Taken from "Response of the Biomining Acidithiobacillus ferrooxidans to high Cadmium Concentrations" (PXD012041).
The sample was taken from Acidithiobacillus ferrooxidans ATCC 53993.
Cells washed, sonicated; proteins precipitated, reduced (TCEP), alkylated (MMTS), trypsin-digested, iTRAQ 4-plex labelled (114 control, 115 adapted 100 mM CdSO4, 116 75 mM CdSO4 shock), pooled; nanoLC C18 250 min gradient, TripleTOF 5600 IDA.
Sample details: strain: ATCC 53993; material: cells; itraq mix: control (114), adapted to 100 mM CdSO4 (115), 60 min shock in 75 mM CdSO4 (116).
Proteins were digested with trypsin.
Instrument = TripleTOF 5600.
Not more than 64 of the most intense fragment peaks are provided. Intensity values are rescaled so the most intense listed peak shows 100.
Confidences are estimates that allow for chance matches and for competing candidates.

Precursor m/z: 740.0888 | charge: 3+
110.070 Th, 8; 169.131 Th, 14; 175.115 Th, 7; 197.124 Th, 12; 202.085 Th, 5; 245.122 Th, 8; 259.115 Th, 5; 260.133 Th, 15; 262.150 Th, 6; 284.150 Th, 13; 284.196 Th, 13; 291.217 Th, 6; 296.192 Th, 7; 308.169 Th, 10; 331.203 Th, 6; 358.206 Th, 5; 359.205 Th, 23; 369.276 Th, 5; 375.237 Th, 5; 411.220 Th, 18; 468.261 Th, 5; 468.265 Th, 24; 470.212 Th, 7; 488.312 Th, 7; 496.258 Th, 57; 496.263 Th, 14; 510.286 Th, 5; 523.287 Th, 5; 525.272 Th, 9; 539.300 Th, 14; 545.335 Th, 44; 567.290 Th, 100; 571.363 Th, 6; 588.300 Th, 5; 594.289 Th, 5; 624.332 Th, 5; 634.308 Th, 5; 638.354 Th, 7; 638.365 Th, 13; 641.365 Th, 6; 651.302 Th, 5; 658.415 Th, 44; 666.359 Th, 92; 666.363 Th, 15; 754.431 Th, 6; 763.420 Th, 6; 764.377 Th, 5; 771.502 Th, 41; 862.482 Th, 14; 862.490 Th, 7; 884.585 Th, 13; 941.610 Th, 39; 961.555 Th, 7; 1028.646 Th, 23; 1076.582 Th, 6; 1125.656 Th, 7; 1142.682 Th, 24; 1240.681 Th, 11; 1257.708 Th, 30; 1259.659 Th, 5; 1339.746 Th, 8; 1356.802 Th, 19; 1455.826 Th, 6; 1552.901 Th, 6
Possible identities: {"(+144.10)-DVHAVPVVDNSGLLLGIISR": 0.99}
Formula: C96[13C]3H168N27[15N]O29 | Cleavages seen: 19 of 19 | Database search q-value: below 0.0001 | Species: Acidithiobacillus ferrooxidans | Order taken from the database: none
Annotation: Imm-H (110.070), y1 (175.115), y2-NH3 (245.122), b1 (260.133), y2 (262.150), b4²⁺ (284.150), GLL internal (284.196), VHA internal (308.169), a2 (331.203), y3-NH3 (358.206), b2 (359.205), y3 (375.237), PVVD internal (411.220), a3 (468.265), y4 (488.312), b3 (496.263), a4 (539.300), y5 (545.335), b4 (567.290), y6 (658.415), b5 (666.363), b6 (763.420), y7 (771.502), b7 (862.490), y8 (884.585), y9 (941.610), b8 (961.555), y10 (1028.646), b9 (1076.582), y11-NH3 (1125.656), y11 (1142.682), y12-NH3 (1240.681), y12 (1257.708), b11-H2O (1259.659), y13-NH3 (1339.746), y13 (1356.802), y14 (1455.826), y15 (1552.901)